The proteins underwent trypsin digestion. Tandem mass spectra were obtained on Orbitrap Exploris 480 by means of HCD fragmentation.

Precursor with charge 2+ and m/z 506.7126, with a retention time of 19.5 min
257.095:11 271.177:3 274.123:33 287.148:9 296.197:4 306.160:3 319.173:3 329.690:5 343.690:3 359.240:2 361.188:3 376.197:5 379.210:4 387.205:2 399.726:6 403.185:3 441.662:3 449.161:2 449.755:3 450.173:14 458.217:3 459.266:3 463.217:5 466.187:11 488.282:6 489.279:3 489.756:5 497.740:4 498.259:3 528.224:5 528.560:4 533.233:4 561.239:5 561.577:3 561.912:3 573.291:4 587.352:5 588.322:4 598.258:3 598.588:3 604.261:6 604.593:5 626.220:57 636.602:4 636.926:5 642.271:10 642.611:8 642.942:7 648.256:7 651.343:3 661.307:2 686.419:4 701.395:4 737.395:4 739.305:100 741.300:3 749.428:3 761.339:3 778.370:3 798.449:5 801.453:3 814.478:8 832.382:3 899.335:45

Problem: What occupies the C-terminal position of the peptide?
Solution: Arginine, symbol R.

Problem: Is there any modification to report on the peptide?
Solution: Yes. Modification entry: carbamidomethylation on C2, carbamidomethylation on C4 and carbamidomethylation on C5.

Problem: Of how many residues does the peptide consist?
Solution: A total of 7 residues.

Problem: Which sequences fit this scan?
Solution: LC[Carbamidomethyl]LC[Carbamidomethyl]C[Carbamidomethyl]MR
Est. probability: 99%

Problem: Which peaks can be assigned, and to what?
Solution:
mz,ion
274.123,b2
306.160,y2
387.205,b3
441.662,y6-NH3++
449.161,y3-NH3
450.173,y6++
466.187,y3
626.220,y4
739.305,y5
899.335,y6
Another precursor seems to contribute: NPDVVELAR (2+, m/z 506.77): y3 359.240, y4 488.282, y5 587.352, y6 686.419